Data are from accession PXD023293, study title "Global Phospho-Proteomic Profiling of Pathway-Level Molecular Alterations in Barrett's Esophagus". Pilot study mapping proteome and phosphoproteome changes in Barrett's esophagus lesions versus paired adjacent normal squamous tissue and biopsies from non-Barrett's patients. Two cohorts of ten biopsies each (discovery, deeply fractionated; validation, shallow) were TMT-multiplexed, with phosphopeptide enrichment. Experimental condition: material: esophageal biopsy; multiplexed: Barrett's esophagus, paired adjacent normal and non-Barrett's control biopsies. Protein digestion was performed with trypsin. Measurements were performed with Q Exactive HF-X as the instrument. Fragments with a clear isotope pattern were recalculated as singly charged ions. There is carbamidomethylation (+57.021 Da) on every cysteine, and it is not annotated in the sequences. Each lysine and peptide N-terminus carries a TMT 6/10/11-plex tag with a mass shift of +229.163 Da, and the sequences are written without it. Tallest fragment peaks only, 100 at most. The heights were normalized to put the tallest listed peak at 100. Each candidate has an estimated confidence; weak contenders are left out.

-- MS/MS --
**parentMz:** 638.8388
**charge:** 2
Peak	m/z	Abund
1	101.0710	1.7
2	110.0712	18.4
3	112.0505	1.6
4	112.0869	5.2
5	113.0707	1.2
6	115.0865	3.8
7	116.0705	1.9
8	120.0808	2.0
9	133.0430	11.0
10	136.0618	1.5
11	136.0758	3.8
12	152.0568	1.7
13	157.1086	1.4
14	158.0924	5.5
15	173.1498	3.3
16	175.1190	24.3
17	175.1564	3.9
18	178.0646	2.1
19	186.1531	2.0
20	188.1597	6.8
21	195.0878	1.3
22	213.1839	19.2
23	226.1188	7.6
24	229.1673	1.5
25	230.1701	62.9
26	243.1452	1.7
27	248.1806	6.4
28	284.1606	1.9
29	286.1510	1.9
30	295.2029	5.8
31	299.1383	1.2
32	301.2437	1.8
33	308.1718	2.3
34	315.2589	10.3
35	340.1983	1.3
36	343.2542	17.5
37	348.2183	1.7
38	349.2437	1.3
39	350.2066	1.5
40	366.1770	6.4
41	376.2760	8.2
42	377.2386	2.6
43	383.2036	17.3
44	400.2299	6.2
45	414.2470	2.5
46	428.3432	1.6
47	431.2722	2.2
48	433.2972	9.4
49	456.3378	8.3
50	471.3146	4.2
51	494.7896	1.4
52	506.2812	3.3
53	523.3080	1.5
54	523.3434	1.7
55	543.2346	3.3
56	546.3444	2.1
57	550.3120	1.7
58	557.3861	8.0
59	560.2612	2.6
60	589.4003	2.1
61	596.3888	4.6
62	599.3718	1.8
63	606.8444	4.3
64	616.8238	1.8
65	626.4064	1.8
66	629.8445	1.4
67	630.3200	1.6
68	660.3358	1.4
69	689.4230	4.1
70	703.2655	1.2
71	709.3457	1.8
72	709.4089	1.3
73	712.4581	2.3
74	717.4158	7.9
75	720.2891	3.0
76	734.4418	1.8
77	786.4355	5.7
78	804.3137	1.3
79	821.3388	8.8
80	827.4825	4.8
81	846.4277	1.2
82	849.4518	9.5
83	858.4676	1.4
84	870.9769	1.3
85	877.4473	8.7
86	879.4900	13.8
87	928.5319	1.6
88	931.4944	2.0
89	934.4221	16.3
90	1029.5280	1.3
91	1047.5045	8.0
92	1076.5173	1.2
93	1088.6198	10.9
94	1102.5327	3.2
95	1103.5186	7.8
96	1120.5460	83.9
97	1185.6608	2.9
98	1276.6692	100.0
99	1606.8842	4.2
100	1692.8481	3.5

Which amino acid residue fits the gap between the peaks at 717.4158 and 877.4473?
Here the gap is 160.0315, a match for cysteine (C) with carbamidomethylation with its residue mass of 160.0306.

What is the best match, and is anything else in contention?
LLTCCPQR
Chance of being right: 0.99

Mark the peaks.
mz,ion
101.0710,Imm-Q
112.0869,Imm-R-NH3
133.0430,Imm-C(cam)
157.1086,y1-H2O
158.0924,y1-NH3
175.1190,y1
230.1701,tag ion
286.1510,y2-NH3
315.2589,a1
343.2542,b1
383.2036,y3-NH3
400.2299,y3
428.3432,a2
456.3378,b2
543.2346,y4-NH3
557.3861,b3
560.2612,y4
630.3200,parent-NH3^2+
689.4230,a4
703.2655,y5-NH3
717.4158,b4
720.2891,y5
804.3137,y6-NH3
821.3388,y6
849.4518,a5
877.4473,b5
934.4221,y7
1276.6692,parent

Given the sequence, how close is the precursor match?
Since the calculated m/z is 638.8388, the error works out to 0.0 ppm.